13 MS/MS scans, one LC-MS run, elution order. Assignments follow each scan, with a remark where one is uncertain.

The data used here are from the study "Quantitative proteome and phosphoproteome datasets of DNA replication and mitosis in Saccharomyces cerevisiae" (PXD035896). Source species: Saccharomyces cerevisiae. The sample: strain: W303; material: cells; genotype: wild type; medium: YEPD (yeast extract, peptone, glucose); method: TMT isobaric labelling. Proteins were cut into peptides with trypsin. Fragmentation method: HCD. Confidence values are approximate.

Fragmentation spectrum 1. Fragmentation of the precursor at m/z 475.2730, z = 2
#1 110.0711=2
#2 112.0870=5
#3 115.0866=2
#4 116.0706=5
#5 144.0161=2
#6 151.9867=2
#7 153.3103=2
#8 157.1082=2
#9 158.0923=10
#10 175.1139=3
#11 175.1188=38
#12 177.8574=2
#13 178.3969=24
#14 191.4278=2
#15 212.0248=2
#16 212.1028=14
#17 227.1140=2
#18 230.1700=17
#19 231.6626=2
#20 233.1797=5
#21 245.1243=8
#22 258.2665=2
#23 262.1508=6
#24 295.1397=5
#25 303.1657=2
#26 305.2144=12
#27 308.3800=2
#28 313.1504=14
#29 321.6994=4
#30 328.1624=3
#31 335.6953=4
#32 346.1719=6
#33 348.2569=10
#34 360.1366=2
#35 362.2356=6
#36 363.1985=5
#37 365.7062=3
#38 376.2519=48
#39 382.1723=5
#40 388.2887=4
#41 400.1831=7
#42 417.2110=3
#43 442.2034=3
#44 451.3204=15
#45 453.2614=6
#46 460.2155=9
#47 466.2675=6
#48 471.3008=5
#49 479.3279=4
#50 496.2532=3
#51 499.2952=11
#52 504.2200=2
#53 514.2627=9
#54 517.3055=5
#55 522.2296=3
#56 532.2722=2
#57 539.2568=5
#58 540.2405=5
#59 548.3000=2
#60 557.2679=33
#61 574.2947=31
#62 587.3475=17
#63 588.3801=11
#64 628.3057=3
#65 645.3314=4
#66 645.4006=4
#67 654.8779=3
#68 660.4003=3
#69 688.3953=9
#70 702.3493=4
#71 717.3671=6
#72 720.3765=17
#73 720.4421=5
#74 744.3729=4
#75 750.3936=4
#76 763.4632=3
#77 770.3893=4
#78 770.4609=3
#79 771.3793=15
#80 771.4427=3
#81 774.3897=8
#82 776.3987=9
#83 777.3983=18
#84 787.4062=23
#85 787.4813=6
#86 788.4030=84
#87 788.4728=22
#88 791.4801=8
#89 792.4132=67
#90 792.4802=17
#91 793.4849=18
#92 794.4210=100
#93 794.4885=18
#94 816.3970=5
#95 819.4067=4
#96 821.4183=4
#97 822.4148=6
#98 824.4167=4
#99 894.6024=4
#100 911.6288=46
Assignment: none found

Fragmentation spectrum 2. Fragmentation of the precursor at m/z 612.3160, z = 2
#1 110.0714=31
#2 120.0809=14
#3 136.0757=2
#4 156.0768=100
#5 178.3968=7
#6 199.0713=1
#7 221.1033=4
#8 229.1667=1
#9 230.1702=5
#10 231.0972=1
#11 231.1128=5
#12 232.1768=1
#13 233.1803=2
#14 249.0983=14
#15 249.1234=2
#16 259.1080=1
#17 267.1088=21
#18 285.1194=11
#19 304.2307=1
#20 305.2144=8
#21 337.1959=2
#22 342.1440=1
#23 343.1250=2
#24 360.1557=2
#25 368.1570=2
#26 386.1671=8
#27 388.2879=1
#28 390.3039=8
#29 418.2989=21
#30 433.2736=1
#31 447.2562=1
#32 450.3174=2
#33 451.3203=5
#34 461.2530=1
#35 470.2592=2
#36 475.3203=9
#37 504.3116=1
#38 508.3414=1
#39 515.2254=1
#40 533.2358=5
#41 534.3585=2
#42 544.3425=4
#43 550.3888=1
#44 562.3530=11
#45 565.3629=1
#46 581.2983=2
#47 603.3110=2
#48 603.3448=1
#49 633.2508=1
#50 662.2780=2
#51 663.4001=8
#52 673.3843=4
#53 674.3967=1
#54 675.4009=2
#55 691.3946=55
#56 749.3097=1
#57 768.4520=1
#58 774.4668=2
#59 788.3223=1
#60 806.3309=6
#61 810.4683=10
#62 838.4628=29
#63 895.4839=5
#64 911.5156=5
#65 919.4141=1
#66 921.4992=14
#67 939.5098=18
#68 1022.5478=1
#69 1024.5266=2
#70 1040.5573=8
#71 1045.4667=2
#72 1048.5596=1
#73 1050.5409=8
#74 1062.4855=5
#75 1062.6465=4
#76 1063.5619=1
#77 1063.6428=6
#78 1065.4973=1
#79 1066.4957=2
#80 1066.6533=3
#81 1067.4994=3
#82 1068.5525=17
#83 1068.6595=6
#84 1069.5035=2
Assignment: none found

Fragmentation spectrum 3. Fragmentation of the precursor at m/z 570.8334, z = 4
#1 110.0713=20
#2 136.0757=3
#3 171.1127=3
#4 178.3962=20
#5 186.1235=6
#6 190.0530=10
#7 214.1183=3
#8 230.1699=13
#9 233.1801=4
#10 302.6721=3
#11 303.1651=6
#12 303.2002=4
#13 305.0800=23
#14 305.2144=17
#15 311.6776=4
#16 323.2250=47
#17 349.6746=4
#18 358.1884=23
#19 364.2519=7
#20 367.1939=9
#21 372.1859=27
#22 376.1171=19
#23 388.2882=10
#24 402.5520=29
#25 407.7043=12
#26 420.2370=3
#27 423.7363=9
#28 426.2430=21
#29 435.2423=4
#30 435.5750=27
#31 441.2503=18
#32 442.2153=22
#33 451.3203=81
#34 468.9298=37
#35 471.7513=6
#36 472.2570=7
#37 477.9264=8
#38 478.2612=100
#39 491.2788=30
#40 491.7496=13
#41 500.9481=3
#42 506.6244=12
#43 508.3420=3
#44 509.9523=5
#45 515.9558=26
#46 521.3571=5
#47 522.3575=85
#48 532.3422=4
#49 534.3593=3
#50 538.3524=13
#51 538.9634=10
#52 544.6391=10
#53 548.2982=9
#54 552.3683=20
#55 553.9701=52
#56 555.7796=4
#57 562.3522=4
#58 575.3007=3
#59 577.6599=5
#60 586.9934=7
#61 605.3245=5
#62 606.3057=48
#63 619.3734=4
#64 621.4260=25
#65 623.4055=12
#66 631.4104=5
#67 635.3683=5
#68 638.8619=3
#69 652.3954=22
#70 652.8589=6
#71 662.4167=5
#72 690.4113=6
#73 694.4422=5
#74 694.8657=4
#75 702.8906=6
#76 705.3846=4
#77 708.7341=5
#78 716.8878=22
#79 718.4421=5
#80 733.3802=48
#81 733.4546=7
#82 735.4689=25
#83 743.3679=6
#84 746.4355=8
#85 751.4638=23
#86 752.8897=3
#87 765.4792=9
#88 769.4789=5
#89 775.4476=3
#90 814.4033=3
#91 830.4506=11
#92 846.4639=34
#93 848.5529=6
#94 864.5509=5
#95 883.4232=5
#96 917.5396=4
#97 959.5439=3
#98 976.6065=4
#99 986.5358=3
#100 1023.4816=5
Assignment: no reliable match

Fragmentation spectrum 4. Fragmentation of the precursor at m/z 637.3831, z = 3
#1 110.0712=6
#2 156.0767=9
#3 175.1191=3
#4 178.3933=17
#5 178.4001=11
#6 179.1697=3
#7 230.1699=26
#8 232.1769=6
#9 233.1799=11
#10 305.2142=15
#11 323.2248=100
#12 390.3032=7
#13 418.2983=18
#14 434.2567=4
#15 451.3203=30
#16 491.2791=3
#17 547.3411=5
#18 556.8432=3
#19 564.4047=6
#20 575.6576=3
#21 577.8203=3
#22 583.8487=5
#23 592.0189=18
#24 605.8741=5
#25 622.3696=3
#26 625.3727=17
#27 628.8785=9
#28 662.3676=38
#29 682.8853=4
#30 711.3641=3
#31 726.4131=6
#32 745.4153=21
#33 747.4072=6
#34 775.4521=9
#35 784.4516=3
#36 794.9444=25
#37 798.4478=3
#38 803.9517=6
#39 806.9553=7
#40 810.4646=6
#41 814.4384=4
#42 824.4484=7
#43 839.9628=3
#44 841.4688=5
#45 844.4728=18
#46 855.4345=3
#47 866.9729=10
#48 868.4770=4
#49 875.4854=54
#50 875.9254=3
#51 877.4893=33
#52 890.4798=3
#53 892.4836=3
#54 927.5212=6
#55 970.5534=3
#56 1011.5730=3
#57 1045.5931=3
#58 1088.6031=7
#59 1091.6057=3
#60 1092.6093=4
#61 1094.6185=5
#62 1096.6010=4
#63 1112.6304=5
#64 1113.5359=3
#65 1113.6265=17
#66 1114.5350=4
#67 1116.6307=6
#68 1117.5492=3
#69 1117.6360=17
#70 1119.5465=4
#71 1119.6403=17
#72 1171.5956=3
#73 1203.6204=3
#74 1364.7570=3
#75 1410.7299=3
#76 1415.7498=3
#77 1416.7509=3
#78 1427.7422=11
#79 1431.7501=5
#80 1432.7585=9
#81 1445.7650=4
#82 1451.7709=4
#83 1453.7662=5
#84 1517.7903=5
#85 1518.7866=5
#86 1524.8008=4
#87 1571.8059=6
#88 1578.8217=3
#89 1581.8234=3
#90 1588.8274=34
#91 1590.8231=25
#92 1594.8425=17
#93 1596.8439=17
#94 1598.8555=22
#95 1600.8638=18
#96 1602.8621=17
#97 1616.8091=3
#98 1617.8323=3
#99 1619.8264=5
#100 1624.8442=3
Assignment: unidentified

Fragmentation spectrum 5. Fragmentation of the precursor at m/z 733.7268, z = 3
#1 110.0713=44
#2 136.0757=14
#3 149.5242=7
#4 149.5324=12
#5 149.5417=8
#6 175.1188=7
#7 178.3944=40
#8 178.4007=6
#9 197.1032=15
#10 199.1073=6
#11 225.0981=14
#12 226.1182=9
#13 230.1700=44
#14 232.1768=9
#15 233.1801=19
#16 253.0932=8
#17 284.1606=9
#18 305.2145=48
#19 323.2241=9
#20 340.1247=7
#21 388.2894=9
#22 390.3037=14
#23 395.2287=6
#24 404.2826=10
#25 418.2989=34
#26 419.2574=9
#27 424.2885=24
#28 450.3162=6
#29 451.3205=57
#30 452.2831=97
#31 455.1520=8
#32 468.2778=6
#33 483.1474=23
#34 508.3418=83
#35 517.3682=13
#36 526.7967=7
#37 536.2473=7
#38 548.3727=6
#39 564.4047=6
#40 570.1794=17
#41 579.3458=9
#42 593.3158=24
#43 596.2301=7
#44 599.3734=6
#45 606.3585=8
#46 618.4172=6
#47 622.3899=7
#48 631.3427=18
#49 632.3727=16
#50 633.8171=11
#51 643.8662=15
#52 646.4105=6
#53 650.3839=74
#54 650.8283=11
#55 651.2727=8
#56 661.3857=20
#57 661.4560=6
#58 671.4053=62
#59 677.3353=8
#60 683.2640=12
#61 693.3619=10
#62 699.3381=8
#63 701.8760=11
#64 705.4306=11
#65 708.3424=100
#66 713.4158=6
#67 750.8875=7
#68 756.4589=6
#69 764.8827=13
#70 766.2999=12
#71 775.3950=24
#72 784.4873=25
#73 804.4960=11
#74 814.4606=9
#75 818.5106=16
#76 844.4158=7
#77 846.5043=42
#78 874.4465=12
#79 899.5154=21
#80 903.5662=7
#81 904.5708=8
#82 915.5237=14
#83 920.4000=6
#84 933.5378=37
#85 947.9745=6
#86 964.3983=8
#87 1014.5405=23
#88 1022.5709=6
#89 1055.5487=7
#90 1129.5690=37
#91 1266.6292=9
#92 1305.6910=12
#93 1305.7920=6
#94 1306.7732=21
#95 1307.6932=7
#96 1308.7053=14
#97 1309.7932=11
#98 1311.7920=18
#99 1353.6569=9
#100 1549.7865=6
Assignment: no reliable match

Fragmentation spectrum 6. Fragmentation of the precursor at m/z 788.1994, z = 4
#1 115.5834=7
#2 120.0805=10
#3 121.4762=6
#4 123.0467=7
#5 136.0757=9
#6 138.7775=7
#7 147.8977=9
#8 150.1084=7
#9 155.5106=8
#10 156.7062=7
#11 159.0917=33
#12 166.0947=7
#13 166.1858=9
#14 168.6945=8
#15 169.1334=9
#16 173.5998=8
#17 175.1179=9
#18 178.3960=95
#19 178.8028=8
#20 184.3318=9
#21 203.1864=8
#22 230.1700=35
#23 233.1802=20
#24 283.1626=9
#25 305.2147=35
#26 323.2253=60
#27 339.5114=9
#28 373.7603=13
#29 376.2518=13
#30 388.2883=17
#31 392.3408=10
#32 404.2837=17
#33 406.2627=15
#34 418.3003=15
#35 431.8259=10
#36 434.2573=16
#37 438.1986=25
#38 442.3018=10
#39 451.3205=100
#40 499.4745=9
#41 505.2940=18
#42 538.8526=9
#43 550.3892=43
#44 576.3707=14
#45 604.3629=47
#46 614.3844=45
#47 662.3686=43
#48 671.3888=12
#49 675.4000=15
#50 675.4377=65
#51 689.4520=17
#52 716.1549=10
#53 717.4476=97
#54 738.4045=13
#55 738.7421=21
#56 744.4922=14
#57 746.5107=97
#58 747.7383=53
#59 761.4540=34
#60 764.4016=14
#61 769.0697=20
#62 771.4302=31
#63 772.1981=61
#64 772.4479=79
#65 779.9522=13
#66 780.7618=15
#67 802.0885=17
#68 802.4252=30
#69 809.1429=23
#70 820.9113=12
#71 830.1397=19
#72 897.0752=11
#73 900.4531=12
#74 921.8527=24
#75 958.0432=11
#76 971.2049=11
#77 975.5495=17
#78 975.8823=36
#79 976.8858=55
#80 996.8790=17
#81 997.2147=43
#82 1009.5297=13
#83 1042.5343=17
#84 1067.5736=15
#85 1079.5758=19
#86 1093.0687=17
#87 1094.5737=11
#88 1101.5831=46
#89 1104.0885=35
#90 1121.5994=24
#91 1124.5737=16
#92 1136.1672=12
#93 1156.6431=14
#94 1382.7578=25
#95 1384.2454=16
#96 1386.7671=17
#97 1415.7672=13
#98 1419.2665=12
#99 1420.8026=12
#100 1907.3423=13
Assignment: not identified

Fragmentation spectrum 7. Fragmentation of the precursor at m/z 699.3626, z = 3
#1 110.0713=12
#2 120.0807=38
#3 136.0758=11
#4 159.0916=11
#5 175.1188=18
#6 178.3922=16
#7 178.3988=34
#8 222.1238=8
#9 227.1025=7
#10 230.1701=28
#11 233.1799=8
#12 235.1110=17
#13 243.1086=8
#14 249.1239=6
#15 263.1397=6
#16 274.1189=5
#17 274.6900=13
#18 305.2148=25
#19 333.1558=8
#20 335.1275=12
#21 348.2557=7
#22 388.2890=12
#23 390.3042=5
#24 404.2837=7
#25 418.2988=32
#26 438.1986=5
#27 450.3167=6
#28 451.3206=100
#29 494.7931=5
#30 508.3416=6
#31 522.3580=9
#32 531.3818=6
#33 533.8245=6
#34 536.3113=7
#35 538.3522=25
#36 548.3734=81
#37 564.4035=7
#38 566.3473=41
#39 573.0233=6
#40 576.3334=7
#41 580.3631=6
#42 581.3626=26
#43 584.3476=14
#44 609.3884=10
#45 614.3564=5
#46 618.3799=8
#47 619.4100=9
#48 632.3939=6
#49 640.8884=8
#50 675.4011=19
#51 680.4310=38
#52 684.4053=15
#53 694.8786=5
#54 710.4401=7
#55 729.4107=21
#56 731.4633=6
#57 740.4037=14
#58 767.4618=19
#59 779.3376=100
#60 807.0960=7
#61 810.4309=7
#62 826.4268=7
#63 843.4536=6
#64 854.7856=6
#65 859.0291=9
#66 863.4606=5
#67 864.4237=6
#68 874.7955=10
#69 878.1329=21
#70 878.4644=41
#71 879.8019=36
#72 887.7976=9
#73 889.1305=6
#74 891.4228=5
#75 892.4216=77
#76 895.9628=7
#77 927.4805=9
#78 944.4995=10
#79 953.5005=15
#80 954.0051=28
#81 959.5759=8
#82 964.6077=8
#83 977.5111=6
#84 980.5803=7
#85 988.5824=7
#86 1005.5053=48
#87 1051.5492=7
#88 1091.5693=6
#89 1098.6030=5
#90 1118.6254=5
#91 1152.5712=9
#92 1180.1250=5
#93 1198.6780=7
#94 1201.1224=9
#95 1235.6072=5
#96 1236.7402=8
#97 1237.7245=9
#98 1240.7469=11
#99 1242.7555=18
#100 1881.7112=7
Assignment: [TMTpro]-DEDDLLFTNYDK[TMTpro]
Estimated probability: 0.98
Modifications: a TMTpro tag on the N-terminus and a TMTpro tag on K12
Monoisotopic mass: 2095.0607 Da
Precursor error: +2.5 ppm
Species: Saccharomyces cerevisiae
Identified fragments: y1 (451.3206), y2 (566.3473), y3 (729.4107), y4 (843.4536), y5 (944.4995), y6 (1091.5693), b4 (779.3376), b5 (892.4216), b6 (1005.5053), b7 (1152.5712), y4-NH3 (826.4268), y5-NH3 (927.4805), b8-H2O (1235.6072), a5 (864.4237), a6 (977.5111), Imm-F (120.0807), Imm-Y (136.0758), intact tag (305.2148)

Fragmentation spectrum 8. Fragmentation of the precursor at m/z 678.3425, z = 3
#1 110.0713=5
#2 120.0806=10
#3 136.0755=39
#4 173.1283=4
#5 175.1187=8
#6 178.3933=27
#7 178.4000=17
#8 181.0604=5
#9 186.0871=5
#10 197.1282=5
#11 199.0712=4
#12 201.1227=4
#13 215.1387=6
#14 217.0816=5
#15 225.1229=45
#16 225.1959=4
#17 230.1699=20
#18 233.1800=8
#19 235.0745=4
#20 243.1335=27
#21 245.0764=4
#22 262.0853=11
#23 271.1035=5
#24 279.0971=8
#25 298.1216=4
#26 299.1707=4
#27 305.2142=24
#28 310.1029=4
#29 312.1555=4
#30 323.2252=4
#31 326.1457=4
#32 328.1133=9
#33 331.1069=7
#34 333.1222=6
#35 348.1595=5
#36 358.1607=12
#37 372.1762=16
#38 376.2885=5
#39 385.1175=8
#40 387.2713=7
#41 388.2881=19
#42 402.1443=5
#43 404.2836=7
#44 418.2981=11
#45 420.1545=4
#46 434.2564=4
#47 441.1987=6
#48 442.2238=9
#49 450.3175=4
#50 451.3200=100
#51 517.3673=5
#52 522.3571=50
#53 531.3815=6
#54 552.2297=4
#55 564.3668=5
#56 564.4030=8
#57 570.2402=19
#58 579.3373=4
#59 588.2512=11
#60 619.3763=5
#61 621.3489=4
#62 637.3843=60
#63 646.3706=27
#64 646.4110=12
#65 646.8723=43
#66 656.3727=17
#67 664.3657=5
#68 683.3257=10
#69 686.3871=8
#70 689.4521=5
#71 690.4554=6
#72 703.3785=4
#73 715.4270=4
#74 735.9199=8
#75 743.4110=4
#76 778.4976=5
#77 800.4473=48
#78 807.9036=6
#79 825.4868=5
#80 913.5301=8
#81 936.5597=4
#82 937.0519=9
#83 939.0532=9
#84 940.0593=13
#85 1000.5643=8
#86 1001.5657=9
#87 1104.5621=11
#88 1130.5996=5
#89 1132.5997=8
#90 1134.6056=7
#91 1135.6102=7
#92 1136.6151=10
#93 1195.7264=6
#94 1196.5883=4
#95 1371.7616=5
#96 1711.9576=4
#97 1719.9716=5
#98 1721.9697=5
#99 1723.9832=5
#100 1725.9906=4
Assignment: [Acetyl]-SLEDTLANM[Oxidation]SLYDAK[TMTpro]
Estimated probability: 0.95
Modifications: acetylation on the N-terminus, oxidation on M9 and a TMTpro tag on K15
Monoisotopic mass: 2031.9995 Da
Precursor error: +3.0 ppm
Species: Saccharomyces cerevisiae
Identified fragments: y1 (451.3200), y2 (522.3571), y3 (637.3843), y4 (800.4473), y5 (913.5301), y6 (1000.5643), b2 (243.1335), b3 (372.1762), b5 (588.2512), y3-H2O (619.3763), b2-H2O (225.1229), b5-H2O (570.2402), b6-H2O (683.3257), a2 (215.1387), int SL-CO (173.1283), int AN (186.0871), int DT-H2O (199.0712), int SL (201.1227), int DT (217.0816), int M[Oxidation]S (235.0745), int ED (245.0764), int NM[Oxidation] (262.0853), int YD (279.0971), int LAN (299.1707), int ANM[Oxidation] (333.1222), int M[Oxidation]SL (348.1595), int LED (358.1607), int ANM[Oxidation]S (420.1545), Imm-Y (136.0755), intact tag (305.2142), y6 iso1 (1001.5657)

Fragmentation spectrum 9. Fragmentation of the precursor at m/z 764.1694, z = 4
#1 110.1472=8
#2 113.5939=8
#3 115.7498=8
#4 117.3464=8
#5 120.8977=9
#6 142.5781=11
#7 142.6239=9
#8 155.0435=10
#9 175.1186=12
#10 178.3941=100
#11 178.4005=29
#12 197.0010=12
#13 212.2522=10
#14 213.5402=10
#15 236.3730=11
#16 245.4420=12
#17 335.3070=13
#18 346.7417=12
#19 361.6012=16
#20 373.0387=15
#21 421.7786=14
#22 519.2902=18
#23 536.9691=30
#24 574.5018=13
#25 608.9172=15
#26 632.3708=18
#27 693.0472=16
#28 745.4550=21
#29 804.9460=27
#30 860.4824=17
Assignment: unidentified

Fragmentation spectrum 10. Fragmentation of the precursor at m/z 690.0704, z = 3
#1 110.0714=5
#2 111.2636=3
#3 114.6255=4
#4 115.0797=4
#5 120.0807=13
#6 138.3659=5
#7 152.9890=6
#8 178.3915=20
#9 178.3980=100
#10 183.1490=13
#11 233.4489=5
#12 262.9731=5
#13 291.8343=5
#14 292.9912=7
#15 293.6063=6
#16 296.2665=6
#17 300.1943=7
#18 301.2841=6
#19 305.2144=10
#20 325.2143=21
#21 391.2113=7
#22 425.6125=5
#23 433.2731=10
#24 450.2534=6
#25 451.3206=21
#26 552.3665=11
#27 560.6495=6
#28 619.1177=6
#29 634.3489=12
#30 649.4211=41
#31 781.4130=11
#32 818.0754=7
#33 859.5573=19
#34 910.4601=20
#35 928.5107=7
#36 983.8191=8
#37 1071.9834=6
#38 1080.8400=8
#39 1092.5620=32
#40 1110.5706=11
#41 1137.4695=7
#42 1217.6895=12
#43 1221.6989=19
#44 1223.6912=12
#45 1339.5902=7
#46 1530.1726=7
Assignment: [TMTpro]-QSNFELSVPLPTK[TMTpro]
Estimated probability: 0.99
Modifications: a TMTpro tag on the N-terminus and a TMTpro tag on K13
Monoisotopic mass: 2067.1861 Da
Precursor error: +1.6 ppm
Species: Saccharomyces cerevisiae
Identified fragments: y1 (451.3206), y2 (552.3665), y3 (649.4211), y3^2 (325.2143), y5 (859.5573), b1 (433.2731), b3 (634.3489), b4 (781.4130), b5 (910.4601), b7 (1110.5706), b7-H2O (1092.5620), int LSV (300.1943), Imm-F (120.0807), intact tag (305.2144)

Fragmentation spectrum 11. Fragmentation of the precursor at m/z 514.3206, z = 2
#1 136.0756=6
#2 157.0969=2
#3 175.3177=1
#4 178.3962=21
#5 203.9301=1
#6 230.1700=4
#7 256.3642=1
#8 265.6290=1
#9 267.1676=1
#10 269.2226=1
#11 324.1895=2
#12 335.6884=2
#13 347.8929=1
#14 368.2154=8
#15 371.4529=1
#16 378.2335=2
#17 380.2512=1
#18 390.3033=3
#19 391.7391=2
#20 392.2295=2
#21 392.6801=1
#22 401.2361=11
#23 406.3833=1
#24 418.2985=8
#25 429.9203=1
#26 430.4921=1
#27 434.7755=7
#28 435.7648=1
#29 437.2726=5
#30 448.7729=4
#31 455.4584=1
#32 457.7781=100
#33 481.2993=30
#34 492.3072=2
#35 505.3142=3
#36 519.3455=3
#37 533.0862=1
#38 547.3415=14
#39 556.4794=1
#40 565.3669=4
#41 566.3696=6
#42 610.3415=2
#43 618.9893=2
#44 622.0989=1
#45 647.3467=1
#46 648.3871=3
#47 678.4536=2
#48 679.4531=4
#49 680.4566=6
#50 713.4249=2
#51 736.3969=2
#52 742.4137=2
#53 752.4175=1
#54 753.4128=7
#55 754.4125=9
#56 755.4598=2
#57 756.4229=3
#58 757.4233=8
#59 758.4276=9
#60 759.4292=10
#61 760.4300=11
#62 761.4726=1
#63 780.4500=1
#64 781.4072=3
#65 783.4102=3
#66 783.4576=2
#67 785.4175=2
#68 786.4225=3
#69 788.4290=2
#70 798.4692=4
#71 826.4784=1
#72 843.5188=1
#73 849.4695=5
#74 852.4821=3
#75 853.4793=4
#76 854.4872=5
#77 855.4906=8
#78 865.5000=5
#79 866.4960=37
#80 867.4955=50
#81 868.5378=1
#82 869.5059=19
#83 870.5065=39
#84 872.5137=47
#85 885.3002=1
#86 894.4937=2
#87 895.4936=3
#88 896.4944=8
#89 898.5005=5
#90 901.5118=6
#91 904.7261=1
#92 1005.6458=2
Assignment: unassigned

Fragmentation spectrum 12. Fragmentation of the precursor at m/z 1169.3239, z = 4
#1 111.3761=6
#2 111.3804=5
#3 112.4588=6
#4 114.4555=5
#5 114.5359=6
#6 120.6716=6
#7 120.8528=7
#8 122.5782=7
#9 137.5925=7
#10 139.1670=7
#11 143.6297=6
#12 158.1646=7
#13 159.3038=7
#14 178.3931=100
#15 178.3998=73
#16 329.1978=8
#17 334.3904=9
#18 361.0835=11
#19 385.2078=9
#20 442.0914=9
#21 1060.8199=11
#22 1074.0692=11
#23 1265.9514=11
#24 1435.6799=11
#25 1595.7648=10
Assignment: unassigned

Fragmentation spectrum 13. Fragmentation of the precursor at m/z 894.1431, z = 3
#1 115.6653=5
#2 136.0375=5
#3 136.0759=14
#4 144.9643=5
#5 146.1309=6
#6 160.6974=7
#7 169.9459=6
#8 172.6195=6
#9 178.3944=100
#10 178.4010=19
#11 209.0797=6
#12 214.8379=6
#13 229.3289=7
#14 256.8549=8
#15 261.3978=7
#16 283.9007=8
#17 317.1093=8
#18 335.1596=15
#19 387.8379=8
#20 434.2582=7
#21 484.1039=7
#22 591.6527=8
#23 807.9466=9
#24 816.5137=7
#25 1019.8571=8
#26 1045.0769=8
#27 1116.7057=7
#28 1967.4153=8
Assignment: none found